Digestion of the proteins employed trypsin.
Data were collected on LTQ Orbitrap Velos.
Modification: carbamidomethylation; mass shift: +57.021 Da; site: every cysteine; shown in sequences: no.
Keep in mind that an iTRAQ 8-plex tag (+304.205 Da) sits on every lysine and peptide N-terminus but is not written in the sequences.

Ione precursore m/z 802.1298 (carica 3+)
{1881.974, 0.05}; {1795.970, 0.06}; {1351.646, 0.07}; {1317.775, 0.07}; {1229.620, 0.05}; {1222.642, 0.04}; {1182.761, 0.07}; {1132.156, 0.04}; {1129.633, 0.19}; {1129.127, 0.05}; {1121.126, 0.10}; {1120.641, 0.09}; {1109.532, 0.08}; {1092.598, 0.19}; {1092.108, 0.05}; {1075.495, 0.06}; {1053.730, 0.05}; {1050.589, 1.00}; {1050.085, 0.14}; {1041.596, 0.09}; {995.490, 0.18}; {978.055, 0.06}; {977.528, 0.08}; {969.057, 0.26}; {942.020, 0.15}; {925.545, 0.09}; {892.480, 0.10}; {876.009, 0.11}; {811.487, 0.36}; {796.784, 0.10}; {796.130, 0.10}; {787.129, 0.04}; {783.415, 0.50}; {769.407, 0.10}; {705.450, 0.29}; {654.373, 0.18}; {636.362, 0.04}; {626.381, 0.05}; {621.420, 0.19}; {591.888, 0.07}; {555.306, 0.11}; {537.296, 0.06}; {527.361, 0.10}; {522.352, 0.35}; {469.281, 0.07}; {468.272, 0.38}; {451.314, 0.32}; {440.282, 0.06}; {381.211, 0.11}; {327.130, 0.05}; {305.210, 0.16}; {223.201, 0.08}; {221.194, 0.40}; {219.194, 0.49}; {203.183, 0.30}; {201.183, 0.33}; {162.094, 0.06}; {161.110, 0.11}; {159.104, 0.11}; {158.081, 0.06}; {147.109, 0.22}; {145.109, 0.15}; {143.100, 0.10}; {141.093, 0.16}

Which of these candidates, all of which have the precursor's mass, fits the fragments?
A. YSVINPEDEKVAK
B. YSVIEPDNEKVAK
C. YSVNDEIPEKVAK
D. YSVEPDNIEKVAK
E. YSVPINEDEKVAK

Answer: D

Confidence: 99%
Peak identities:
intact tag	305.210
int. PDN	327.130
a1	440.282
y1	451.314
b1	468.272
y2	522.352
y4++	527.361
b2-H2O	537.296
b2	555.306
y5++	591.888
y3	621.420
a3	626.381
b3-H2O	636.362
b3	654.373
y7++	705.450
b4	783.415
parent-H2O+++	796.130
y9++	811.487
y10++	876.009
b10++	892.480
y11++	925.545
b11++	942.020
y12++	969.057
b12++	977.528
b6	995.490
y4	1053.730
b7	1109.532
y5	1182.761
b8	1222.642
b9	1351.646